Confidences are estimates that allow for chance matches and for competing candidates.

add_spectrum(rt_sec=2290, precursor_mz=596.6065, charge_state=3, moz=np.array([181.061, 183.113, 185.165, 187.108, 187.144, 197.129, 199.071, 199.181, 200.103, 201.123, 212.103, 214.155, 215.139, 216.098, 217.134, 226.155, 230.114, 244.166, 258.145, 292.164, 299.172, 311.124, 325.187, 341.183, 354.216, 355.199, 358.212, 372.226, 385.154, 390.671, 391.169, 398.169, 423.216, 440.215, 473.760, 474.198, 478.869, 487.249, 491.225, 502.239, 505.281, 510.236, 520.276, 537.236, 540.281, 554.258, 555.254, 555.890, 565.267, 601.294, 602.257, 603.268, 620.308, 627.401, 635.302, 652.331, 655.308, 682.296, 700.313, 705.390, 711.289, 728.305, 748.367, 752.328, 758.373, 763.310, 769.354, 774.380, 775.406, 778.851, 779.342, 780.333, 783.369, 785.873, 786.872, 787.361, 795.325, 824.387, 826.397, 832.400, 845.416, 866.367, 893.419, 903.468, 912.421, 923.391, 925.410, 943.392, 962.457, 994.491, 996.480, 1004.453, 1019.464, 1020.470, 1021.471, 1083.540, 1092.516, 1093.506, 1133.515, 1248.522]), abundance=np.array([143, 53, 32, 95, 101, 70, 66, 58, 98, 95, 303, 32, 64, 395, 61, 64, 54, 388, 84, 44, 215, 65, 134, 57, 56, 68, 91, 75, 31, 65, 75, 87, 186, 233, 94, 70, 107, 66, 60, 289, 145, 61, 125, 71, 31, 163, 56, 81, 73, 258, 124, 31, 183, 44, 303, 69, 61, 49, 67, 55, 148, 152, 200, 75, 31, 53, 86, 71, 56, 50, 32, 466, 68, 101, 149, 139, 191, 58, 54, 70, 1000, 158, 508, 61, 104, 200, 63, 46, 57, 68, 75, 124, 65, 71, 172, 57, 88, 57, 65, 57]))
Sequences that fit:
1. SQPNLDNC(pam)PFNDQPK (high, 90%)
Modifications: propionamide on C8
Elemental formula: C75H114N22O27S
Calculated monoisotopic mass: 1786.7944 Da
Explained intensity: 38%
Bond coverage: 10 of 14
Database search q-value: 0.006
From protein: Cystatin-D (CST5, P28325)
Residues: 98-112
Organism: Homo sapiens
Peak annotations:
y7: 845.416
b2: 216.098
y2: 244.166
y5: 601.294
PNLD internal: 440.215
y6: 748.367
y7 2+: 423.216
PNLDN internal: 554.258
PNLDNC(pam) internal: 728.305
y13 2+: 786.872
PNL internal: 325.187
PFNDQ internal: 602.257
b7: 769.354
b7-NH3: 752.328
y3: 372.226
y8 iso1: 1020.470
PFND internal: 474.198
y3-NH3: 355.199
y4: 487.249
b2-NH3: 199.071
y8: 1019.464
y9: 1133.515
y2-H2O: 226.155
y8 2+: 510.236
b6: 655.308
y10: 1248.522
y3-H2O: 354.216
b8: 943.392
b5: 540.281

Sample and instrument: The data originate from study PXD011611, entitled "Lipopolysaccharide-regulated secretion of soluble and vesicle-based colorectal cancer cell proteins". The sample derives from Homo sapiens. Experimental condition: health: colorectal cancer. Protease: trypsin. Spectra were recorded on Q Exactive using HCD fragmentation.